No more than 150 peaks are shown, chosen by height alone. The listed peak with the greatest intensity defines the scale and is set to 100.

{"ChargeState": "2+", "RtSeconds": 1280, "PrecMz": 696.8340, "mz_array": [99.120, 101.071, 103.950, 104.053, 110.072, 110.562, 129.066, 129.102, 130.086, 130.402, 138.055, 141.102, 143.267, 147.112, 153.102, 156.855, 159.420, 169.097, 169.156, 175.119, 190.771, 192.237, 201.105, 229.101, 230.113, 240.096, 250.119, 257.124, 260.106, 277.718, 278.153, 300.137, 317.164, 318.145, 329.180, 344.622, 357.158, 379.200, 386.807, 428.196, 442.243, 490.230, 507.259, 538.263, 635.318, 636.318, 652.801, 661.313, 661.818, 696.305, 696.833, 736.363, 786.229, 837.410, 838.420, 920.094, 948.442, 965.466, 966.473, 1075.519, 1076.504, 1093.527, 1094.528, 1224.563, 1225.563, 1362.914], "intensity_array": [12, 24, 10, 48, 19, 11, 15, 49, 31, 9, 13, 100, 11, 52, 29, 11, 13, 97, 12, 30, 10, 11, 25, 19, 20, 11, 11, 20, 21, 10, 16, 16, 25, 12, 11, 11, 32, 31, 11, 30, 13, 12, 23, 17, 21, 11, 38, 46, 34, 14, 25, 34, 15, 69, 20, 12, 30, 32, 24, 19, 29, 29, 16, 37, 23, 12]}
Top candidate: APMQQTTQQTMK
Chance of being right: 0.99
Runners-up: none found
PTMs: none
Elemental formula: C56H97N17O20S2
Theoretical neutral mass: 1391.6537 Da
Bonds covered: 11 of 11
Observed mass: 1391.653 Da
What each peak is:
immonium Q: 101.071
immonium M: 104.053
y1-H2O+: 129.102
y1-NH3+: 130.086
a2+: 141.102
y1+: 147.112
b2+: 169.097
internal PM-CO: 201.105
internal PM: 229.101
internal QT: 230.113
internal QQ: 257.124
internal MQ: 260.106
y2+: 278.153
b3+: 300.137
internal PMQ: 357.158
y3+: 379.200
b4+: 428.196
y4-NH3+: 490.230
y4+: 507.259
y9-H2O++: 538.263
y5+: 635.318
y5+ isotope: 636.318
y11-NH3++: 652.801
y11++: 661.313
y11++ isotope: 661.818
parent++: 696.833
y6+: 736.363
y7+: 837.410
y7+ isotope: 838.420
y8-NH3+: 948.442
y8+: 965.466
y8+ isotope: 966.473
y9-H2O+: 1075.519
y9-NH3+: 1076.504
y9+: 1093.527
y9+ isotope: 1094.528
y10+: 1224.563
y10+ isotope: 1225.563

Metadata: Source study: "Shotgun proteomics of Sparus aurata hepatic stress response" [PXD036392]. The sample comes from Sparus aurata. Protease: trypsin. What were the spectra measured on? Q Exactive.